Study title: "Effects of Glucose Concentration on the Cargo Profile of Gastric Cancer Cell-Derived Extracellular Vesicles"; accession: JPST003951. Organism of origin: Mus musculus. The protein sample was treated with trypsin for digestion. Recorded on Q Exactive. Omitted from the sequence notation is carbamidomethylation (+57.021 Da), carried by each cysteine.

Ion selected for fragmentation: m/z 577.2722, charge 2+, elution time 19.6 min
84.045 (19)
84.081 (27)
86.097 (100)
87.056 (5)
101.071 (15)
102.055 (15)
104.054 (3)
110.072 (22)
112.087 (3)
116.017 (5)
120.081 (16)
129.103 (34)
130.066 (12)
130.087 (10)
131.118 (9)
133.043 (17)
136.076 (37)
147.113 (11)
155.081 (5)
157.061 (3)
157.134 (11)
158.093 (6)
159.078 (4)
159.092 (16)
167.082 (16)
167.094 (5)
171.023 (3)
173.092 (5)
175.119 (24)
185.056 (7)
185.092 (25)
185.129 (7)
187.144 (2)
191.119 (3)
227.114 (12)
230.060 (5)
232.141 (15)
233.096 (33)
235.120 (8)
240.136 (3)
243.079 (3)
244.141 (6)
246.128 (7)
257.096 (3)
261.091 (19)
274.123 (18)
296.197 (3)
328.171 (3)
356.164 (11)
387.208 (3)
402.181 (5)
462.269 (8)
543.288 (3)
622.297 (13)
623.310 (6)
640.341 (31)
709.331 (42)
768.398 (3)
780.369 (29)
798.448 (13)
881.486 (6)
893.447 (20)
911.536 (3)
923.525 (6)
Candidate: EMLASCSSLR [0.99]
Elemental formula: C45H80N14O17S2 | Theoretical neutral mass: 1152.5267 Da | Intensity explained: 43% | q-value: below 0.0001 | From protein: Leucine--tRNA ligase, cytoplasmic (Lars1, Q8BMJ2) | Measured neutral mass: 1152.530 Da
Interpreted peaks:
175.119 y1
462.269 y4
622.297 y5
709.331 y6
780.369 y7
893.447 y8
261.091 b2
158.093 y1-NH3
243.079 b2-H2O
356.164 b3-H2O
102.055 a1
233.096 a2
84.045 imm(E-H2O)
86.097 imm(L/I)
104.054 imm(M)
112.087 imm(R-NH3)
133.043 imm(C(cam))